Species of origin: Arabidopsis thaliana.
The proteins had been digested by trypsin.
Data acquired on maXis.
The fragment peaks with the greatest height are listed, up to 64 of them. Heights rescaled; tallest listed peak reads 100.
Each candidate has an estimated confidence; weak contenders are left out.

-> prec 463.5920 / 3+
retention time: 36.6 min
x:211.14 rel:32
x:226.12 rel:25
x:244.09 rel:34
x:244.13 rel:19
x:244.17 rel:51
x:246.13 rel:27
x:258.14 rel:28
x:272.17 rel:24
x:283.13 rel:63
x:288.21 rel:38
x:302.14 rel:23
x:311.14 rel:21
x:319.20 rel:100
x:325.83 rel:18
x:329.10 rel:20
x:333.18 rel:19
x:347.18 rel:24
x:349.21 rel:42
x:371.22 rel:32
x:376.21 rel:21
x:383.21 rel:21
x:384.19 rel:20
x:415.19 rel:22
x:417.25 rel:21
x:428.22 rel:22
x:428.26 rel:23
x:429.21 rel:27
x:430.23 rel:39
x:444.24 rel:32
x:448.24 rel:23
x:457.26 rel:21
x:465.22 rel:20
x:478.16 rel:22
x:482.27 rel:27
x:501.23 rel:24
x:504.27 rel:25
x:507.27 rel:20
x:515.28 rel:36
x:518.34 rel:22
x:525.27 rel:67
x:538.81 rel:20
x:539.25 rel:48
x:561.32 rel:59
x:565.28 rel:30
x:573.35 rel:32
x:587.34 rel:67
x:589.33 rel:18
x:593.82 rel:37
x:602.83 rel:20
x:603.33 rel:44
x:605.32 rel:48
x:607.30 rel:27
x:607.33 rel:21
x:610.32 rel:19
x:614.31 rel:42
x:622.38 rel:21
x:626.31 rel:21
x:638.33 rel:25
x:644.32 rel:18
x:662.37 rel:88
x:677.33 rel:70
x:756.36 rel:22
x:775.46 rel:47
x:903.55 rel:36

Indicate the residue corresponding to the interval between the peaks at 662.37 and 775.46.
The spacing comes out at 113.09. That corresponds to leucine or isoleucine (L/I), residue mass 113.08.

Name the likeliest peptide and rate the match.
LAEGDKITLETAK
Confidence in the match: secure, 99%

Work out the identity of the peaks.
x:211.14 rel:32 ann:?
x:226.12 rel:25 ann:?
x:244.09 rel:34 ann:?
x:244.13 rel:19 ann:?
x:244.17 rel:51 ann:?
x:246.13 rel:27 ann:?
x:258.14 rel:28 ann:?
x:272.17 rel:24 ann:?
x:283.13 rel:63 ann:?
x:288.21 rel:38 ann:?
x:302.14 rel:23 ann:?
x:311.14 rel:21 ann:?
x:319.20 rel:100 ann:y3
x:325.83 rel:18 ann:?
x:329.10 rel:20 ann:?
x:333.18 rel:19 ann:?
x:347.18 rel:24 ann:?
x:349.21 rel:42 ann:?
x:371.22 rel:32 ann:?
x:376.21 rel:21 ann:?
x:383.21 rel:21 ann:?
x:384.19 rel:20 ann:?
x:415.19 rel:22 ann:?
x:417.25 rel:21 ann:?
x:428.22 rel:22 ann:?
x:428.26 rel:23 ann:?
x:429.21 rel:27 ann:?
x:430.23 rel:39 ann:y4-H2O
x:444.24 rel:32 ann:?
x:448.24 rel:23 ann:y4
x:457.26 rel:21 ann:?
x:465.22 rel:20 ann:?
x:478.16 rel:22 ann:?
x:482.27 rel:27 ann:?
x:501.23 rel:24 ann:?
x:504.27 rel:25 ann:?
x:507.27 rel:20 ann:?
x:515.28 rel:36 ann:?
x:518.34 rel:22 ann:?
x:525.27 rel:67 ann:?
x:538.81 rel:20 ann:?
x:539.25 rel:48 ann:?
x:561.32 rel:59 ann:y5
x:565.28 rel:30 ann:?
x:573.35 rel:32 ann:?
x:587.34 rel:67 ann:?
x:589.33 rel:18 ann:?
x:593.82 rel:37 ann:y11-H2O 2+
x:602.83 rel:20 ann:y11 2+
x:603.33 rel:44 ann:?
x:605.32 rel:48 ann:?
x:607.30 rel:27 ann:?
x:607.33 rel:21 ann:?
x:610.32 rel:19 ann:?
x:614.31 rel:42 ann:b6
x:622.38 rel:21 ann:?
x:626.31 rel:21 ann:?
x:638.33 rel:25 ann:y12 2+
x:644.32 rel:18 ann:?
x:662.37 rel:88 ann:y6
x:677.33 rel:70 ann:?
x:756.36 rel:22 ann:?
x:775.46 rel:47 ann:y7
x:903.55 rel:36 ann:y8

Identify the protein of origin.
V-type proton ATPase catalytic subunit A (VHA-A, O23654), residues 504 to 516; the same sequence is also encoded elsewhere (other genes: 1).

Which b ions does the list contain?
b6.

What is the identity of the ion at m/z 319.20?
The ion y3 accounts for m/z 319.20: the last 3 residues (TAK), charge 1+.